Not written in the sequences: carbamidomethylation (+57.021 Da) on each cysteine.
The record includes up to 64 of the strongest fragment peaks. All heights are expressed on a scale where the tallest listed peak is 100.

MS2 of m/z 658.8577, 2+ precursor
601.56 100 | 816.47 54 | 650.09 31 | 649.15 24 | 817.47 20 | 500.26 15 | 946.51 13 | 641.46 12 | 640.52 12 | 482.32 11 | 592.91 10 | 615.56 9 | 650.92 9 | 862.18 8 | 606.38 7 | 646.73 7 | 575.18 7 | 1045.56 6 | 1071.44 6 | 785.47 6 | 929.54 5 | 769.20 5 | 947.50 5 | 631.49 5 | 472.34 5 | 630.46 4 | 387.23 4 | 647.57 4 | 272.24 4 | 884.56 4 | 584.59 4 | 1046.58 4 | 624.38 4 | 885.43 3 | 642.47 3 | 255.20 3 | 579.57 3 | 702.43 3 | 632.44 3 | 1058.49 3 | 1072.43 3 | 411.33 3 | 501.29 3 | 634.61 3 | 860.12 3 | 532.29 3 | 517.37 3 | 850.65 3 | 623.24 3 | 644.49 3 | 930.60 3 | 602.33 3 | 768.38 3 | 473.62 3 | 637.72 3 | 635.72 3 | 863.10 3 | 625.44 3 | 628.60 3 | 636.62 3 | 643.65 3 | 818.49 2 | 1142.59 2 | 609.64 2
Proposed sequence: DRVPFAVVGSNR
Certainty: near certain, 99%
Other contenders: -
Chemical formula: C57H93N19O17 | Calculated monoisotopic mass: 1315.6997 Da | Mass error: +0.9 ppm | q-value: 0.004 | Neutral mass: 1315.701 Da | Order not fixed by the main ion series: P4-F5, G9-N11
Fragment ions:
255.20: b2-NH3
532.29: y5
601.56: y11++
631.49: y6
650.09: parent-H2O++
702.43: y7
768.38: b7-NH3
785.47: b7
884.56: b8
929.54: y9-NH3
930.60: y9-NH3 iso1
946.51: y9
947.50: y9 iso1
1045.56: y10
1046.58: y10 iso1
1142.59: b11

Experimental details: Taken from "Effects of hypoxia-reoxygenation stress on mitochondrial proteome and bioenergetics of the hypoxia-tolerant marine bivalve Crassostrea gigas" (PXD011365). Sample species: Magallana gigas. Proteolysis was carried out with trypsin. The data were collected using CID fragmentation. MS2 resolution: low (0.5 m/z tolerance).